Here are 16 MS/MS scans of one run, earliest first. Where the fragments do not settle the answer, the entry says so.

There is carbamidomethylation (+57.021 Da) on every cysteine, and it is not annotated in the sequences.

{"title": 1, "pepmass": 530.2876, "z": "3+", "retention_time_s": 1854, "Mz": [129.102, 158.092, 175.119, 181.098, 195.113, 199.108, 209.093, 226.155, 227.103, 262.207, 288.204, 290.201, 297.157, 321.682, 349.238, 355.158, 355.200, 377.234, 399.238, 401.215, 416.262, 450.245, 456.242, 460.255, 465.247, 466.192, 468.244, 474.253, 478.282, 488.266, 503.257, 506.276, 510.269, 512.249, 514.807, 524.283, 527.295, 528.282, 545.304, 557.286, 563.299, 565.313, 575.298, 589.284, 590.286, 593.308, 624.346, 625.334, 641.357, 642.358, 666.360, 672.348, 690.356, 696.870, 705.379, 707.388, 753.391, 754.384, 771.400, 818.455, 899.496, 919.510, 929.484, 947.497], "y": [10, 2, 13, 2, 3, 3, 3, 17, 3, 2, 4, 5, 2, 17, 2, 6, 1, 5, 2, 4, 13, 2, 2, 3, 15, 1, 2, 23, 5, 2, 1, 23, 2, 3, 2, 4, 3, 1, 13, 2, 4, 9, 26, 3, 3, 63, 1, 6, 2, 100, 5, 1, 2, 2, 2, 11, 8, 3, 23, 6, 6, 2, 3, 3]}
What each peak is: nothing assigned
Ranked matches: unknown

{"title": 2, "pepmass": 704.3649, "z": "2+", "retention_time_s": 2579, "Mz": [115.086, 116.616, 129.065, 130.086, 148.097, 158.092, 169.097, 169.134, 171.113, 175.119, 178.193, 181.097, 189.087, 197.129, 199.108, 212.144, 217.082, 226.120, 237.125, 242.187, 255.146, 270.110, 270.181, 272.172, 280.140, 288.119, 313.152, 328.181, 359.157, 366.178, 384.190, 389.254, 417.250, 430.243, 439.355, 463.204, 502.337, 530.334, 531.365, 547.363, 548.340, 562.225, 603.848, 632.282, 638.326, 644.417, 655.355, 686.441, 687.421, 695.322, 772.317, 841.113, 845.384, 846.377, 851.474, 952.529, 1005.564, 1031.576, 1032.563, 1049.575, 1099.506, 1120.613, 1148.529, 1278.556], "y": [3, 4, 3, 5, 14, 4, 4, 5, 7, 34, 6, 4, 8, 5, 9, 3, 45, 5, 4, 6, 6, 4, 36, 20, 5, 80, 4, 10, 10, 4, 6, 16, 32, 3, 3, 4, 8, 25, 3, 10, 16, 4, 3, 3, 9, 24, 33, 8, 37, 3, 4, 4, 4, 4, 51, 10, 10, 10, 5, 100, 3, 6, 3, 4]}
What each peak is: nothing assigned
Ranked matches: unassigned

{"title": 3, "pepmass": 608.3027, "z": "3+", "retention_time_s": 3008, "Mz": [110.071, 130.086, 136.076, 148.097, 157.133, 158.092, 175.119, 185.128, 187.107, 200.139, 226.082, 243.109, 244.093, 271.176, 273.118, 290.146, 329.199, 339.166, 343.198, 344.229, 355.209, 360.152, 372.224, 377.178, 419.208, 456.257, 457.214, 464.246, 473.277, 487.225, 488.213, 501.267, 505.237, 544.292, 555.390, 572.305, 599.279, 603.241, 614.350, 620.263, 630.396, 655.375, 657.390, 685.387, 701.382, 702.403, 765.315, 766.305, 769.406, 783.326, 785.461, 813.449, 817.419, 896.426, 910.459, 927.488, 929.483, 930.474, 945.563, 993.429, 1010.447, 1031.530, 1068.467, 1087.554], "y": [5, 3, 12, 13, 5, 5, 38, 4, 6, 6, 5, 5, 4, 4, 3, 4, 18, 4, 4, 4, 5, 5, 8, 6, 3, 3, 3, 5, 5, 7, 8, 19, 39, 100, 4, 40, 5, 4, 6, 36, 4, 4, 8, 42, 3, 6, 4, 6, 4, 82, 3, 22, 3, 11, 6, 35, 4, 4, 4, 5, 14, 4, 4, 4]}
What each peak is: 136.08 Imm-Y, 157.13 internal AL-CO, 158.09 y1-NH3, 175.12 y1, 185.13 internal AL, 243.11 internal QN, 244.09 internal DQ, 273.12 y2-NH3, 290.15 y2, 343.20 b7++, 344.23 a4, 360.15 y3-NH3, 372.22 b4, 377.18 y3, 464.25 b9++, 487.23 y4-H2O, 488.21 y4-NH3, 501.27 b5, 505.24 y4, 572.31 b6, 603.24 y5-NH3, 620.26 y5, 657.39 a7, 685.39 b7, 765.32 y6-H2O, 766.31 y6-NH3, 783.33 y6, 813.45 b8, 910.46 b9-NH3, 927.49 b9, 993.43 y8-NH3, 1010.45 y8
Ranked matches:
1) ASGK(me2)EALQNIYDQSDR (prob. 0.65)

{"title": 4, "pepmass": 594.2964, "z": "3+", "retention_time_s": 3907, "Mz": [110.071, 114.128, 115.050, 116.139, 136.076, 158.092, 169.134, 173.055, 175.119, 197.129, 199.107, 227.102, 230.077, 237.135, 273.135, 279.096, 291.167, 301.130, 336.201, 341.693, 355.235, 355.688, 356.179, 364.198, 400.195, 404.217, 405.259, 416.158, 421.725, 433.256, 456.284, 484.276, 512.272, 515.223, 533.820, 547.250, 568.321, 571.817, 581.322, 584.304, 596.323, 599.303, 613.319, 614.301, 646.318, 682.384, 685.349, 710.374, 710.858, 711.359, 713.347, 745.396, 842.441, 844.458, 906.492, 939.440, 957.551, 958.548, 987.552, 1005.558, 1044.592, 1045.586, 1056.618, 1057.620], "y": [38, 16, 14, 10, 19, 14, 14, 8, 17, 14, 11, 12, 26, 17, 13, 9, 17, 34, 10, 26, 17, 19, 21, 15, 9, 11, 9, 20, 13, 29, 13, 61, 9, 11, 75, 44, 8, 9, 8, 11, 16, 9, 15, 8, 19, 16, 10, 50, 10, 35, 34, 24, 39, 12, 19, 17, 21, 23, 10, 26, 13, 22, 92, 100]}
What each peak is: 110.07 Imm-H, 115.05 b2, 136.08 Imm-Y, 230.08 b3, 336.20 internal VVH, 355.24 internal PTK(me2), 364.20 y6-H2O++, 400.20 internal VHY, 416.16 internal HYD, 421.73 y7++, 433.26 internal PVVH, 484.28 internal PTK(me2)E, 512.27 internal K(me2)EPE, 515.22 internal VHYD, 547.25 y4, 584.30 b6, 596.32 internal PVVHY, 646.32 y5, 685.35 a7, 710.37 internal PTK(me2)EPE, 713.35 b7, 745.40 y6, 842.44 y7, 939.44 b9
Ranked matches:
1) GGDPTK(me2)EPEPVVHYDI (prob. 0.85)
Order not shown by the fragments: P4-K6, P8-E9, H13-I16

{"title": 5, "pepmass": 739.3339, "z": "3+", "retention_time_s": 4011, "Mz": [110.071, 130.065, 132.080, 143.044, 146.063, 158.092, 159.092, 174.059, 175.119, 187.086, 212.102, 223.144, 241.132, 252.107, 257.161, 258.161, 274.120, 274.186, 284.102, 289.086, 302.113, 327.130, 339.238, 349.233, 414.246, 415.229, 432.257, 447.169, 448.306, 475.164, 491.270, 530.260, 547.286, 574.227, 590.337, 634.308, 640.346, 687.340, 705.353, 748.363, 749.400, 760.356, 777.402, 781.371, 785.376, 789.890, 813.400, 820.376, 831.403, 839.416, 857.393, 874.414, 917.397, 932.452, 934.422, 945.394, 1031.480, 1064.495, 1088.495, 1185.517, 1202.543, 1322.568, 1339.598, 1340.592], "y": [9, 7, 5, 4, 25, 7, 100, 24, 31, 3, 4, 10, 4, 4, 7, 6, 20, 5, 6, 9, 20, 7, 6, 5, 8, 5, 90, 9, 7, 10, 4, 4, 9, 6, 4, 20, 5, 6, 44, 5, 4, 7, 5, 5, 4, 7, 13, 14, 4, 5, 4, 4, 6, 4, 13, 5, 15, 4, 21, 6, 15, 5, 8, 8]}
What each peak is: 110.07 Imm-H, 158.09 y1-NH3, 159.09 Imm-W, 175.12 y1, 212.10 internal PN, 252.11 internal HN, 257.16 y2-NH3, 274.12 internal DW-CO, 274.19 y2, 302.11 internal DW, 327.13 internal PND, 414.25 y4-H2O, 415.23 y4-NH3, 432.26 y4, 530.26 y5-NH3, 547.29 y5, 687.34 y7-H2O, 705.35 y7, 813.40 b6-CH4SO, 820.38 y8, 917.40 y9-NH3, 934.42 y9, 1031.48 y10, 1064.50 b8-CH4SO, 1088.50 y11, 1185.52 b9, 1202.54 y12, 1322.57 y13-NH3, 1339.60 y13, 1340.59 y13 isotope
Ranked matches:
1) MDWVM(ox)K(but)HNGPNDASDGTVR (prob. 0.70)
2) M(ox)DWVMK(but)HNGPNDASDGTVR (prob. 0.15)

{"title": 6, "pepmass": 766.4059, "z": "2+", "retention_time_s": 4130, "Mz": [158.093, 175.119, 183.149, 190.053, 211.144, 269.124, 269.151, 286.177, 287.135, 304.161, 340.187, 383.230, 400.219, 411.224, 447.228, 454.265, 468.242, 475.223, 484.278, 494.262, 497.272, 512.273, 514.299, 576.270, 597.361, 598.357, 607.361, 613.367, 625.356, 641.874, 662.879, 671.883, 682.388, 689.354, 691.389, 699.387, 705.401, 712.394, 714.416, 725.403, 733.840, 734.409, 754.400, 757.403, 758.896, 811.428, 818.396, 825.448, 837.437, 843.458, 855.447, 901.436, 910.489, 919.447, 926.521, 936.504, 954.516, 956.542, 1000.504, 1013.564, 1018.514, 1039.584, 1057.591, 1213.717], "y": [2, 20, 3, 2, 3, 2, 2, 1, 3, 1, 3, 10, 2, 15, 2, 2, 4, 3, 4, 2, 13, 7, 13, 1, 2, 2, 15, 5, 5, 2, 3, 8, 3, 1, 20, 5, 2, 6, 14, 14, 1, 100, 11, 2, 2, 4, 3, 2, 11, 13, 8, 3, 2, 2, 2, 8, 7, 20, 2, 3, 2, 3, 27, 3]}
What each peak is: 158.09 y1-NH3, 175.12 y1, 287.14 y2-NH3, 304.16 y2, 340.19 internal PLE, 400.22 y3-NH3, 411.22 b3-CH4SO, 447.23 a3, 475.22 b3, 497.27 y4-NH3, 512.27 b4-CH4SO, 514.30 y4, 576.27 b4, 613.37 y5, 625.36 b5-CH4SO, 689.35 b5, 714.42 y6, 734.41 p-CH4SO++, 754.40 b6-CH4SO, 757.40 p-H2O++, 818.40 b6, 825.45 y7-H2O, 843.46 y7, 855.45 b7-CH4SO, 901.44 b7-H2O, 919.45 b7, 954.52 b8-CH4SO, 956.54 y8, 1000.50 b8-H2O, 1018.51 b8, 1039.58 y9-H2O, 1057.59 y9
Ranked matches:
1) M(ox)EK(but)TLETVPLER (prob. 0.90)
Order not shown by the fragments: M1-K3, P9-L10

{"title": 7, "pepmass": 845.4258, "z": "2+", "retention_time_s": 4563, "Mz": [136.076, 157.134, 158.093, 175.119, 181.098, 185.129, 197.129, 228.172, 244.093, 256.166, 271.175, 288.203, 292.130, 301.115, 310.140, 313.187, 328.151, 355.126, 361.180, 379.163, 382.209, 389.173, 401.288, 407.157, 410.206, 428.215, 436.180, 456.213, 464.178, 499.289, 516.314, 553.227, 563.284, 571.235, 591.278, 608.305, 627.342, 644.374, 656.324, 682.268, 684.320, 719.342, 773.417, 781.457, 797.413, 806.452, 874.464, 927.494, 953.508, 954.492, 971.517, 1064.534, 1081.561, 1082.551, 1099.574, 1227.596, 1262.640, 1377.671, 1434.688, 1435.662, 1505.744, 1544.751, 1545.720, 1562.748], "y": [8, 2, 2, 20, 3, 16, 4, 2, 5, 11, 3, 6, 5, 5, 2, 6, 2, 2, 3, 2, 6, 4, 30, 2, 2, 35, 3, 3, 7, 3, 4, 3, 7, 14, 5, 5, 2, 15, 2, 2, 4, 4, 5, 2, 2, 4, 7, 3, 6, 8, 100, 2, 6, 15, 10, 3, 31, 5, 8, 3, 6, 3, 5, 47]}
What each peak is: nothing assigned
Ranked matches: no peptide assigned

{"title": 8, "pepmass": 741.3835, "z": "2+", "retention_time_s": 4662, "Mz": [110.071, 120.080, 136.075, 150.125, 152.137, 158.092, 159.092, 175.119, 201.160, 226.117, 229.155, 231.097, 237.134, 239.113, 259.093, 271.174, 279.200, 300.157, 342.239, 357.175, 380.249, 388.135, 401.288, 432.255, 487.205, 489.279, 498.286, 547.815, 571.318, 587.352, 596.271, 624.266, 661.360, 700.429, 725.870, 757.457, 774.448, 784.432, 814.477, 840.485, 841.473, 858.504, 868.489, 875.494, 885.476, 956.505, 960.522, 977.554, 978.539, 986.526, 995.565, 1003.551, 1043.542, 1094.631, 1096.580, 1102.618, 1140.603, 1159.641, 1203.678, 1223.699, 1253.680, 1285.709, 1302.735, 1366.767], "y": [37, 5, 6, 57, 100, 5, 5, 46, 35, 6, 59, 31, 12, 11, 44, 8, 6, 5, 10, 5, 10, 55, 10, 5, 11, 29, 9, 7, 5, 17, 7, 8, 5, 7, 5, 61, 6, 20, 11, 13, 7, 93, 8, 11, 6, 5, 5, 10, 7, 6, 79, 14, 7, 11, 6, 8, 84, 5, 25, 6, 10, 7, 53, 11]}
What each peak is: nothing assigned
Ranked matches: unassigned

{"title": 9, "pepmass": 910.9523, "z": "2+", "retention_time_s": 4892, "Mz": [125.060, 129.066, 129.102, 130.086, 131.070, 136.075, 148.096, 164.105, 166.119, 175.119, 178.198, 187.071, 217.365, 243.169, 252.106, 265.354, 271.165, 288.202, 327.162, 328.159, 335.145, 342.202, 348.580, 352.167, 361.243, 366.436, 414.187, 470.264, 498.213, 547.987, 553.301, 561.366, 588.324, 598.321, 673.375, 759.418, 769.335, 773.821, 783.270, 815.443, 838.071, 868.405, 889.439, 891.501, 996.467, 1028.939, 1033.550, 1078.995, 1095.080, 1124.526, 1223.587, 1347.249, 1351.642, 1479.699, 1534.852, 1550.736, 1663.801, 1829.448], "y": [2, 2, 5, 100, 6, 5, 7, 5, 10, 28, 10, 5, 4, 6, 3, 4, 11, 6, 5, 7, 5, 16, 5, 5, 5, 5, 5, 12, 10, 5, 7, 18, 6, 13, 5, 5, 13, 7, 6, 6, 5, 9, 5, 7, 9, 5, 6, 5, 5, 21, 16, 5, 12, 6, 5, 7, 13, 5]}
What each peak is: 130.09 a1, 136.08 Imm-Y, 175.12 y1, 243.17 a2, 271.17 b2, 328.16 internal AQQ, 335.15 y2, 342.20 b3, 470.26 b4, 498.21 y3, 598.32 b5, 769.34 y6, 868.41 y7, 996.47 y8, 1124.53 y9, 1223.59 y10, 1351.64 y11, 1479.70 y12, 1550.74 y13, 1663.80 y14
Ranked matches:
1) (me2)-ELAQQVQQVAAEYCR (prob. 0.90)
Order not shown by the fragments: A10-E12

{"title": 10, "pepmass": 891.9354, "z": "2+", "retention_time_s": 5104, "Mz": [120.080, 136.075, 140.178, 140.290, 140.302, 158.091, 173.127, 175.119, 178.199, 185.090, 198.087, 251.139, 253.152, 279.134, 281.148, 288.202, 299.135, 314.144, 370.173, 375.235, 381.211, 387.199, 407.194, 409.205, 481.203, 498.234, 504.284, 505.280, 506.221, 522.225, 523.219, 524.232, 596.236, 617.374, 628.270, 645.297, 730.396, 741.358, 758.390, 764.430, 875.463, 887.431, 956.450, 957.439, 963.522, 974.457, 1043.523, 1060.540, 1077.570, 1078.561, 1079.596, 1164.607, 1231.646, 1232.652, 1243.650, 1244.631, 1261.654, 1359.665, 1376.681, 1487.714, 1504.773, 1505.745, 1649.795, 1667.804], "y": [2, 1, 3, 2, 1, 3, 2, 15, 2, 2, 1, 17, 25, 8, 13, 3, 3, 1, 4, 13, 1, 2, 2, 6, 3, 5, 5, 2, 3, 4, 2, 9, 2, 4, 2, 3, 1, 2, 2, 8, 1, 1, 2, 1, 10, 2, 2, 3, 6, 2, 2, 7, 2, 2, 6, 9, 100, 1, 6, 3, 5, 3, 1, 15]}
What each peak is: 120.08 Imm-F, 136.08 Imm-Y, 158.09 y1-NH3, 175.12 y1, 185.09 internal PS, 251.14 a2, 279.13 b2, 288.20 y2, 299.14 internal PSN, 314.14 internal NAQ, 370.17 internal PSNA, 375.24 y3, 407.19 b3, 498.23 internal PSNAQ, 522.23 b4, 645.30 internal PSNAQF, 764.43 y6, 875.46 y7-NH3, 963.52 y8, 1060.54 y9-NH3, 1077.57 y9, 1164.61 y10, 1243.65 y11-H2O, 1244.63 y11-NH3, 1261.65 y11, 1359.67 y12-NH3, 1376.68 y12, 1487.71 y13-NH3, 1649.80 y14-H2O, 1667.80 y14
Ranked matches:
1) (me2)-SYQDPSNAQFLESIR (prob. 0.90)
Order not shown by the fragments: A8-Q9, F10-E12

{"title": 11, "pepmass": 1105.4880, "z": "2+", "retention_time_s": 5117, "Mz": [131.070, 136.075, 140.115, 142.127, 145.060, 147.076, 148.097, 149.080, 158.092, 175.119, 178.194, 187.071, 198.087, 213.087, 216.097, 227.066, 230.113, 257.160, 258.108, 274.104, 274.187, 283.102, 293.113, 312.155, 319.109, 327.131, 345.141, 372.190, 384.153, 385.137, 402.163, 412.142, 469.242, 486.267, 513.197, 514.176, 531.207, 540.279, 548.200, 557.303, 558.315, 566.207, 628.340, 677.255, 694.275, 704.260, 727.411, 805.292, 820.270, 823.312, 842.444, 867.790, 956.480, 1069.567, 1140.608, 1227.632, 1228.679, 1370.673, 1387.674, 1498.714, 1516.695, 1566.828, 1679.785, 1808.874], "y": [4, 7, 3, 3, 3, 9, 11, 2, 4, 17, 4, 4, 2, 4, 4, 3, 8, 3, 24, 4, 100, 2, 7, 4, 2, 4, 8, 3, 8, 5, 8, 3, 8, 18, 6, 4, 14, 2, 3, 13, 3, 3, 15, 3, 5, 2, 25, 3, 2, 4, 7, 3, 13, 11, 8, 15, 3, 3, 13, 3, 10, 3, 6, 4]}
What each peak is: nothing assigned
Ranked matches: none found

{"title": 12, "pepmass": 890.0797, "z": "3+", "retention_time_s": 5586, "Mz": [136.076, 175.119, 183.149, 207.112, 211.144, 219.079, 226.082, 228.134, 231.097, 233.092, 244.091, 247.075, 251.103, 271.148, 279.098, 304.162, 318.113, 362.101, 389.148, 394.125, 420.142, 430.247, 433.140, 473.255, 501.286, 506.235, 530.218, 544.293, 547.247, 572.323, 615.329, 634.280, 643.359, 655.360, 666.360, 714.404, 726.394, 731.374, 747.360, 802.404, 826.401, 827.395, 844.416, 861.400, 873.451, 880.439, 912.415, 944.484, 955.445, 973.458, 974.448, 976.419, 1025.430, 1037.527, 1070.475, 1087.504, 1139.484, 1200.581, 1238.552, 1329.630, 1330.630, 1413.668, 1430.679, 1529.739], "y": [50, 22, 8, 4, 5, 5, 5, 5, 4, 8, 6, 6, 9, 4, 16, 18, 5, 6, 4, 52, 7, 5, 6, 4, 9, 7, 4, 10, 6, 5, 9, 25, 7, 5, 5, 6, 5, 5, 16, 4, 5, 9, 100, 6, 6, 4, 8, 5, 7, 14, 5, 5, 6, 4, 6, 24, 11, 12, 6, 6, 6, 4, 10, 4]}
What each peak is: 136.08 Imm-Y, 175.12 y1, 183.15 internal PL-CO, 211.14 internal PL, 219.08 internal DM-CO, 226.08 internal NE-H2O, 228.13 internal LN, 231.10 internal TE, 244.09 internal NE, 247.08 internal DM, 251.10 a2, 279.10 b2, 304.16 y2, 318.11 internal DMA, 362.10 internal DDM, 389.15 internal DMAA, 394.13 b3, 430.25 internal AAMK(me2), 433.14 internal DDMA, 473.26 internal AMK(me2)N, 501.29 internal MK(me2)NV, 530.22 y4-NH3, 547.25 y4, 634.28 y5, 747.36 y6, 826.40 y7-H2O, 827.40 y7-NH3, 844.42 y7, 955.45 y8-H2O, 973.46 y8, 1025.43 b9, 1070.48 y9-NH3, 1087.50 y9, 1139.48 b10, 1200.58 y10, 1238.55 b11, 1329.63 y11, 1330.63 y11 isotope, 1430.68 y12, 1529.74 y13
Ranked matches:
1) YDDMAAAMK(me2)NVTELNEPLSNEER (prob. 0.80)

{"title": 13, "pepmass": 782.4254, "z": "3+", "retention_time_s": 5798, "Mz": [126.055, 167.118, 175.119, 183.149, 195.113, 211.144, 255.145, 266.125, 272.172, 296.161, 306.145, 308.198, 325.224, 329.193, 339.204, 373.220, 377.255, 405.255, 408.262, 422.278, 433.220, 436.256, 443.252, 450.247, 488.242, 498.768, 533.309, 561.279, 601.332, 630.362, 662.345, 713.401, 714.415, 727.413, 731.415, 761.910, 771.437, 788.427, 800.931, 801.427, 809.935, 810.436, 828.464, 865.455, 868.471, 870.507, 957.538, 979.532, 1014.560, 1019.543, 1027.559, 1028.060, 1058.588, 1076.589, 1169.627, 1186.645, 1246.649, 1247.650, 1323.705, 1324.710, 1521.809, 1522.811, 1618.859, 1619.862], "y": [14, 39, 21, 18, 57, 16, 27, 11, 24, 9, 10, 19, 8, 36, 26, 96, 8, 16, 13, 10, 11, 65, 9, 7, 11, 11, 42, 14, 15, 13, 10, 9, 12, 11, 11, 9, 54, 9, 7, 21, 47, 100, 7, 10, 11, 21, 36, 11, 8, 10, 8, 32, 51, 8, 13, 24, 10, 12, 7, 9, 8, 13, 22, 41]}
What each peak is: 167.12 a2, 175.12 y1, 183.15 internal PL-CO, 195.11 b2, 211.14 internal PL, 255.15 y2-NH3, 266.13 internal HQ, 272.17 y2, 296.16 internal PPT, 308.20 internal PPL, 339.20 internal PLQ, 373.22 y3, 433.22 internal PPTH, 436.26 internal PPLQ, 443.25 internal LLDT, 533.31 internal PPPLQ, 561.28 internal PPTHQ, 601.33 y5, 630.36 internal PPPPLQ, 714.42 y6, 727.41 b7, 771.44 y7, 800.93 y15-H2O++, 809.94 y15++, 865.46 y16-NH3++, 870.51 y8, 957.54 y9, 1027.56 y19++, 1058.59 y10, 1169.63 y11-NH3, 1186.65 y11, 1323.71 y12, 1324.71 y12 isotope, 1521.81 y14, 1522.81 y14 isotope, 1618.86 y15, 1619.86 y15 isotope
Ranked matches:
1) PPPPPLQPPTHQTSVGLLDTPR (prob. 0.99)
Cleavage: one end was not made by the enzyme; Order not shown by the fragments: P4-Q7, P9-T10, L18-D19

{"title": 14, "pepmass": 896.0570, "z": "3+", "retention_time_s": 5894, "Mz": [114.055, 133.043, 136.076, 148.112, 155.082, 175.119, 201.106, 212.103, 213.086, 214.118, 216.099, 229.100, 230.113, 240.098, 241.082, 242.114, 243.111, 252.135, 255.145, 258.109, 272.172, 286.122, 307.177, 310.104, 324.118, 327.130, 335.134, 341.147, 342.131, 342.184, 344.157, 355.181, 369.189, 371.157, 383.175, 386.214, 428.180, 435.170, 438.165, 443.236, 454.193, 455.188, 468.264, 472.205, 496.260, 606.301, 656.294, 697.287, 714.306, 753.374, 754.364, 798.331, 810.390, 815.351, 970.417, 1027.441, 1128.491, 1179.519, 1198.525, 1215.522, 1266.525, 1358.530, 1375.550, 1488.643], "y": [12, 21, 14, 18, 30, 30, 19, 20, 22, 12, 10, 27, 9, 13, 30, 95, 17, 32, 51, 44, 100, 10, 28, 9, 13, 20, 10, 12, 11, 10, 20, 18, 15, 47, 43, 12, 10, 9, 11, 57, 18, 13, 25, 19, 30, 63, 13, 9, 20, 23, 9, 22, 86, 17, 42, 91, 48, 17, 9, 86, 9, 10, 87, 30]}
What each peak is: 133.04 Imm-C(cam), 136.08 Imm-Y, 155.08 internal PG, 175.12 y1, 201.11 internal PM-CO, 212.10 internal NP, 216.10 internal TN, 229.10 internal PM, 230.11 internal QT, 240.10 internal QE-H2O, 243.11 b2, 252.14 internal PGP, 255.15 y2-NH3, 258.11 internal QE, 272.17 y2, 286.12 internal GPM, 335.13 internal YGN, 342.18 internal PML, 344.16 a3, 369.19 y3-NH3, 383.18 internal PGPM, 386.21 y3, 443.24 y4, 455.19 b4-H2O, 496.26 internal PGPML, 606.30 y5, 656.29 internal PGPMLC, 697.29 b6-H2O, 753.37 y6, 798.33 b7-H2O, 810.39 y7, 815.35 y22+++, 970.42 b9, 1027.44 y9, 1128.49 y10, 1198.53 b11, 1215.52 y11, 1358.53 y12-NH3, 1375.55 y12, 1488.64 y13
Ranked matches:
1) (carb)-AQETNQTPGPMLCSTGCGFYGNPR (prob. 0.70)

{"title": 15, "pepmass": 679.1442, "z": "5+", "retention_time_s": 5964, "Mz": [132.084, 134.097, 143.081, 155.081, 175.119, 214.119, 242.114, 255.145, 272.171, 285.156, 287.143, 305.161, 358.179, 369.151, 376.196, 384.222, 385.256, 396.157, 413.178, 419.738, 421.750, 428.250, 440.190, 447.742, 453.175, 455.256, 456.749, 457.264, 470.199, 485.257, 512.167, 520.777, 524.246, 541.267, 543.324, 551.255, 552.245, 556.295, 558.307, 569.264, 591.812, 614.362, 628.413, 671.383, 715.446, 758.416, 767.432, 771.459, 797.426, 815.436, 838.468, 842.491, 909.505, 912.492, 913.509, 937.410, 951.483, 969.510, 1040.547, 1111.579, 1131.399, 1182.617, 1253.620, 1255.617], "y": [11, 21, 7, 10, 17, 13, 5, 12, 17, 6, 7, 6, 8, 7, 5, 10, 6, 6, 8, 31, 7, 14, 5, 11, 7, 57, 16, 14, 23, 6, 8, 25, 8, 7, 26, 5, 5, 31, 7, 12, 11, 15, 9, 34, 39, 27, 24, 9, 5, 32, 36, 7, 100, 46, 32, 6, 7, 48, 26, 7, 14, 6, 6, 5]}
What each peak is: 175.12 y1, 214.12 internal AAA, 242.11 internal PGS, 255.15 y2-NH3, 272.17 y2, 285.16 internal AAAA, 385.26 y3, 413.18 internal PGSGN, 447.74 y10-H2O++, 456.75 y10++, 470.20 internal PGSGNG, 485.26 y11++, 520.78 y12++, 543.32 y5, 614.36 y6, 671.38 y7, 758.42 y8, 797.43 y9-H2O, 815.44 y9, 912.49 y10, 969.51 y11, 1040.55 y12
Ranked matches:
1) (me2)-AASK(me2)PIEAAM(ox)AAAAAPGSGNGVGGGGGTAGPGSGAGTLPR (prob. 0.40)

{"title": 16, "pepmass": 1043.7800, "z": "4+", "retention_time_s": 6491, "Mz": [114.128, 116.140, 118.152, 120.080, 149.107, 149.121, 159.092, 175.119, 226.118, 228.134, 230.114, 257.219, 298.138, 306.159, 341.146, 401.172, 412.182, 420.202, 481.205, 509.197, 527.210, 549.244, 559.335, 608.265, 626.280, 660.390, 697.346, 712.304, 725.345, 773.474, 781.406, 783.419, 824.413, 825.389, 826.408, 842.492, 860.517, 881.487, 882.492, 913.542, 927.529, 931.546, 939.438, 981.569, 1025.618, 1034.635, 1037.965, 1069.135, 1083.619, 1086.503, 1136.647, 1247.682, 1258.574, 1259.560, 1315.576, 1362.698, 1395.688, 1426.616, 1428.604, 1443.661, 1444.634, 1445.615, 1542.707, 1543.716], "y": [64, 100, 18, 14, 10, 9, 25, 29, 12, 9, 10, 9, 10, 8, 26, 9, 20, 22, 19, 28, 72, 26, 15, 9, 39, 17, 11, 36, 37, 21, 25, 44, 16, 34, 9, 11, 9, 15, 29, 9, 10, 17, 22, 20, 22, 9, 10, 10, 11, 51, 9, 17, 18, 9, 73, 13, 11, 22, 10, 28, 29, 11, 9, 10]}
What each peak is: 118.15 a1, 120.08 Imm-F, 159.09 Imm-W, 175.12 y1, 226.12 internal PGA, 298.14 internal PEA, 306.16 y2, 341.15 internal PGAD, 412.18 internal PGADA, 420.20 y3, 527.21 internal PGADAD, 549.24 y4, 559.34 internal PEATK(me2+4), 660.39 internal PEATK(me2+4)T, 712.30 y5, 825.39 y6, 939.44 y7, 1086.50 y8, 1315.58 y11, 1426.62 y12-NH3, 1542.71 y13, 1543.72 y13 isotope
Ranked matches:
1) (me2+4)-IIPGADADVVVWDPEATK(me2+4)TISASTQVQGGDFNLYENMR (prob. 0.40)

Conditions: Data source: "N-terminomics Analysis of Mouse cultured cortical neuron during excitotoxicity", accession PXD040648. The sample is from Mus musculus. The sample: strain: C57BL/6; material: primary cortical neurons (embryonic, 7 days in vitro); medium: neurobasal medium with B27; extract: N-terminal peptide enrichment (TAILS); fraction: fraction 1. Proteolysis was carried out with trypsin. For these measurements the instrument was LTQ Orbitrap and fragmentation was done by HCD.